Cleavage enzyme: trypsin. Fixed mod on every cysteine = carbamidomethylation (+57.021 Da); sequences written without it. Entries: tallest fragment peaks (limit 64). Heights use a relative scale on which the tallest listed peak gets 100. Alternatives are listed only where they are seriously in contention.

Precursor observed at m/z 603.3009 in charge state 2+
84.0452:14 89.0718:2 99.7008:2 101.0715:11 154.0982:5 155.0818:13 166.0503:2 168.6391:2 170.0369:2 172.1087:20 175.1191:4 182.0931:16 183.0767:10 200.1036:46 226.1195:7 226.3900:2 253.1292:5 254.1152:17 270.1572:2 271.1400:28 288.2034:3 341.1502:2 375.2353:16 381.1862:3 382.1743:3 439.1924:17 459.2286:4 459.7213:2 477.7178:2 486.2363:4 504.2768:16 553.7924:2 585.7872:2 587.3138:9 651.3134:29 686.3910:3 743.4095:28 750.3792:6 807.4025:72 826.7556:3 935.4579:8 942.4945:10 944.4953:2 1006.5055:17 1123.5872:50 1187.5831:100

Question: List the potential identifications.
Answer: QAAQGVM(ox)ESLR - 99%

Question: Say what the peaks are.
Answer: 84.0452: imm. E-H2O; 101.0715: a1; 172.1087: a2; 175.1191: y1; 182.0931: b2-H2O; 183.0767: b2-NH3; 200.1036: b2; 253.1292: b3-H2O; 254.1152: b3-NH3; 271.1400: b3; 288.2034: y2; 375.2353: y3; 381.1862: b4-H2O; 382.1743: b4-NH3; 439.1924: b5-NH3; 459.2286: y8-H2O 2+; 459.7213: y8-NH3 2+; 504.2768: y4; 587.3138: y5-CH4SO; 651.3134: y5; 743.4095: y7-CH4SO; 750.3792: y6; 807.4025: y7; 935.4579: y8; 942.4945: y9-CH4SO; 1006.5055: y9

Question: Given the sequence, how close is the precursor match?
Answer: m/z calculated: 603.3008. Resulting error: +0.2 ppm.